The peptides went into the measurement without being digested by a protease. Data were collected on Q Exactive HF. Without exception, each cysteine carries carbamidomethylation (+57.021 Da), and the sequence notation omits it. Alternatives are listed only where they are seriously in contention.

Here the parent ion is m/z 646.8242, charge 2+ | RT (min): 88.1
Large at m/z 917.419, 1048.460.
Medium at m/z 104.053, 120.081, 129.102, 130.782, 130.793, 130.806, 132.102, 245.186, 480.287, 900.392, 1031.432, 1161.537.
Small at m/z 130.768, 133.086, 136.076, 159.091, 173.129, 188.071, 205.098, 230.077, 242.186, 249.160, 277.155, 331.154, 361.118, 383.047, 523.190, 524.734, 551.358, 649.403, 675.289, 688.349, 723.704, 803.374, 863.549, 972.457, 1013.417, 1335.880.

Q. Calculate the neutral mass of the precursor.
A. 1291.634 Da; that is (m/z − 1.00728) times 2.

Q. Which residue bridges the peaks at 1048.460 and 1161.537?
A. Delta = 113.077; match: leucine or isoleucine (L/I) (residue mass 113.084).

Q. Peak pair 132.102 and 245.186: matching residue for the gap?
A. With a residue mass of 113.084, leucine or isoleucine (L/I) matches the gap of 113.084.

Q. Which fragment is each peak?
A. 132.102 is y1 +I | 245.186 is y2 +L | 242.186 is b2 +KL | 688.349 is b5 +WEM | 803.374 is b6 +D | 917.419 is b7 +N | 1048.460 is b8 +M | 524.734 is b8^2+ | 1161.537 is b9 +L | 900.392 is b7-NH3 | 1031.432 is b8-NH3 | 230.077 is internal DN | 361.118 is internal MDN | 104.053 is Imm-M | 159.091 is Imm-W

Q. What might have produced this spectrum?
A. {"KLWEMDNMLI": "firm"}

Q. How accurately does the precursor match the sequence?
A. Computed m/z 646.8225, giving +2.6 ppm error.

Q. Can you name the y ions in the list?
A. y1 and y2.